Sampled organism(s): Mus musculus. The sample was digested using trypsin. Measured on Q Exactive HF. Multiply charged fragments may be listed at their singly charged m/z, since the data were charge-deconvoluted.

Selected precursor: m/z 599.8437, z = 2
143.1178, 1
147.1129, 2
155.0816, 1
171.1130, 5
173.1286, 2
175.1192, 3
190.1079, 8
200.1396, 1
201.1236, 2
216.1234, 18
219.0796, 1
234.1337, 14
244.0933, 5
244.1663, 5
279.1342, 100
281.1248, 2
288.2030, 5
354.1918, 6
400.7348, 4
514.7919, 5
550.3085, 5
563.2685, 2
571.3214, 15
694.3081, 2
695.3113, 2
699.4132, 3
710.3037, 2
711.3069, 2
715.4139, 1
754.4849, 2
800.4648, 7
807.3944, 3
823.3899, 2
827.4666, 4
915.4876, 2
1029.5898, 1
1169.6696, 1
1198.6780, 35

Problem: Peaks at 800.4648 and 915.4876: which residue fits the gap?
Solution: Gap 115.0228: aspartate (D), residue mass 115.0269.

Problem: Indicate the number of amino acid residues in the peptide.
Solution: Number of residues: 11.

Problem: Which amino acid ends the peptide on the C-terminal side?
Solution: Arginine, written R.

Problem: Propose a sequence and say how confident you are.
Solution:
1. VALDTKGPEIR - 99%

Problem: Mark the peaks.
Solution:
  143.1178 a2
  171.1130 b2
  175.1192 y1
  288.2030 y2
  400.7348 y7^2
  514.7919 y9^2
  550.3085 y10^2
  571.3214 y5
  699.4132 y6
  800.4648 y7
  915.4876 y8
  1198.6780 prec

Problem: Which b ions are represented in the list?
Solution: b2.

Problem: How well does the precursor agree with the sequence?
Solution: m/z (calc) = 599.8431; error = +0.9 ppm.

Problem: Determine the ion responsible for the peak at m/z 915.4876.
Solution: It is y8 at m/z 915.4876: the last 8 residues (DTKGPEIR), charge 1+.

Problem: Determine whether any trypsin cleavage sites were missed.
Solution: 1, on the C-terminal side of K6.